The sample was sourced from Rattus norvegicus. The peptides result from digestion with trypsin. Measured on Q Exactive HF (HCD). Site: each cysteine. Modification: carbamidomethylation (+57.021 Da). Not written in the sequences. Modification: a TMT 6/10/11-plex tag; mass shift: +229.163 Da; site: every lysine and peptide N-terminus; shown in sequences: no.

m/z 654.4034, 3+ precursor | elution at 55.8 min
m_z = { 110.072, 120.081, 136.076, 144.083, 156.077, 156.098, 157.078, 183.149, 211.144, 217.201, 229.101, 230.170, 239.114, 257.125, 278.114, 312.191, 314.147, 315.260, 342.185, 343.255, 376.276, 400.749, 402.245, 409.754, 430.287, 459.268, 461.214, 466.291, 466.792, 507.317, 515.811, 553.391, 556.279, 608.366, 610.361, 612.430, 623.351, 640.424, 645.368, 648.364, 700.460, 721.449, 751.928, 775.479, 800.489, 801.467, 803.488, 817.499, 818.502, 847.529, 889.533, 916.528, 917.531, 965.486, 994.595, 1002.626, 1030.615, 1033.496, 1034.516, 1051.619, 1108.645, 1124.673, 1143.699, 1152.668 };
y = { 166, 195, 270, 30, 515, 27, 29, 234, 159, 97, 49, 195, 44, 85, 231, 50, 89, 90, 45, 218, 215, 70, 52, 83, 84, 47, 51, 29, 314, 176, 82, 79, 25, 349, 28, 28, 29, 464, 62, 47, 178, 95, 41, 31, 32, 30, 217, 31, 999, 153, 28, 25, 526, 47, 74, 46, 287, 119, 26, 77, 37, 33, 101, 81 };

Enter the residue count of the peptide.
The peptide has 13 residues.

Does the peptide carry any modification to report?
No, none.

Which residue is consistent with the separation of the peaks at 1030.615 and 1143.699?
The gap comes to 113.084. The residue that fits is leucine or isoleucine (L/I), residue mass 113.084.

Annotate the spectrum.
m/z 376.276: y1 +K
m/z 507.317: y2 +M
m/z 608.366: y3 +T
m/z 721.449: y4 +L
m/z 818.502: y5 +P
m/z 409.754: y5 2+
m/z 343.255: b1 +L
m/z 430.287: b2 +S
m/z 640.424: b4 +PI
m/z 803.488: b5 +Y
m/z 917.531: b6 +N
m/z 1030.615: b7 +L
m/z 1143.699: b8 +I
m/z 800.489: y5-H2O
m/z 400.749: y5-H2O 2+
m/z 315.260: a1
m/z 612.430: a4
m/z 889.533: a6
m/z 1002.626: a7
m/z 183.149: int. PI-CO
m/z 211.144: int. PI
m/z 278.114: int. YN
m/z 312.191: int. PLT
m/z 136.076: imm(Y)
m/z 230.170: cleaved tag

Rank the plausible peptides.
{"LSPIYNLIPLTMK": "firm, 99%"}

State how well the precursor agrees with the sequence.
Taking 654.4018 as the calculated m/z, the error equals +2.4 ppm.

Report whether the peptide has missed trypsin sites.
Zero missed sites.

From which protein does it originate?
Complement component C9 (C9, Q62930), residues 482 to 494.